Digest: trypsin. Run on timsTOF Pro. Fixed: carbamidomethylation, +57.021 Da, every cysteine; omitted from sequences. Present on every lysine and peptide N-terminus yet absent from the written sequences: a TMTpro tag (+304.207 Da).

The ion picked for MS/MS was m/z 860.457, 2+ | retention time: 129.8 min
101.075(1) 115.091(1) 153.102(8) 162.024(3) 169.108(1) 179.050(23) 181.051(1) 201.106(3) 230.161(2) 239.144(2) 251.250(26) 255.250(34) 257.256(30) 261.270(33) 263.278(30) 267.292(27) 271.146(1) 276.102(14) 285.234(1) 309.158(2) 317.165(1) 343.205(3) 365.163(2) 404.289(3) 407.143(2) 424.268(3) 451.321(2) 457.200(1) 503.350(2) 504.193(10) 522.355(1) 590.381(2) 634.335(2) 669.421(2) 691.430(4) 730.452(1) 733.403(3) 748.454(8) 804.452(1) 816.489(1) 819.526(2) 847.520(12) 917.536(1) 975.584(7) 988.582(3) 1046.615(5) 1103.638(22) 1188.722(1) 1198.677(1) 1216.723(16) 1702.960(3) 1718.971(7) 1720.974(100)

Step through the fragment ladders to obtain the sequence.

The precursor at m/z 860.457 with charge 2+ has a neutral mass of 1718.899 Da.

y ions, from the C-terminus, starting at water plus a proton (19.018):
y1 179.050: +160.032 = C(+57.02)
y2 276.102: +97.052 = P
y3 407.143: +131.041 = M
y4 504.193: +97.050 = P
Between the last y ion and the whole peptide (MH+): 1215.71 = a gap, left open

b ions in order from the N-terminus, measured from a proton (1.007):
b1 404.289: +403.282 = V with the terminal +304.21
b2 503.350: +99.061 = V
b3 590.381: +87.031 = S
b4 691.430: +101.049 = T
b5 748.454: +57.024 = G
b6 847.520: +99.066 = V
b7 975.584: +128.064 = Q
b8 1046.615: +71.031 = A
b9 1103.638: +57.023 = G
b10 1216.723: +113.085 = L/I

The matching peptide is VVSTGVQAGIPMPC; 1718.902 Da is its calculated mass. These steps cannot tell L from I.

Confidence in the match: 0.99
Peak labels: 179.050 y1, 276.102 y2, 407.143 y3, 504.193 y4, 404.289 b1, 503.350 b2, 590.381 b3, 691.430 b4, 748.454 b5, 847.520 b6, 975.584 b7, 1046.615 b8, 1103.638 b9, 1216.723 b10, 730.452 b5-H2O, 819.526 a6, 1188.722 a10